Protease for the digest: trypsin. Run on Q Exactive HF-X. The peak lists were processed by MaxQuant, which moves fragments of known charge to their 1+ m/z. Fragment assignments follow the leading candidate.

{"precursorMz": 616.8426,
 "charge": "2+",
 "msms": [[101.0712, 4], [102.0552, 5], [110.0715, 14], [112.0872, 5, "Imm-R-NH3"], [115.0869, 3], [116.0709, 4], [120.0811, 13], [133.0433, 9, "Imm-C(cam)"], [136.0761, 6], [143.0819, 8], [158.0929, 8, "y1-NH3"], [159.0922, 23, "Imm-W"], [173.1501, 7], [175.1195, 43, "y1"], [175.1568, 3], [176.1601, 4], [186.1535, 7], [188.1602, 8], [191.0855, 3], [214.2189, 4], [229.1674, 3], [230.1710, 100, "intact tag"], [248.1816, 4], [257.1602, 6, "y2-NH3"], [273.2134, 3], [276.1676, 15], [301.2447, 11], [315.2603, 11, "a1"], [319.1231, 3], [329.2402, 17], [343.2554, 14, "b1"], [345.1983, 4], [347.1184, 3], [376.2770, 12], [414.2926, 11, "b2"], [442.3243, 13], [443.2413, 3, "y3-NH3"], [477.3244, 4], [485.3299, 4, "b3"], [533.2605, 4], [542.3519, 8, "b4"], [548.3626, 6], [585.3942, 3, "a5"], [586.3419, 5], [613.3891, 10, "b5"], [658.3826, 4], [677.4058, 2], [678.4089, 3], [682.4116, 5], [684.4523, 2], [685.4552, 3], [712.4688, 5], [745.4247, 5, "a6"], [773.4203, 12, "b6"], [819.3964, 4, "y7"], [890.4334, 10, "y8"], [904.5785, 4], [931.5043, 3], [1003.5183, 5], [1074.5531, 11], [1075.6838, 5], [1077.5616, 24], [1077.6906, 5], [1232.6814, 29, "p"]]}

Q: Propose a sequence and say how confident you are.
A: (tmt)-LAAGAC(cam)WVR
Match confidence: near certain

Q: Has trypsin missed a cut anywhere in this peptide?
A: Missed sites: 0.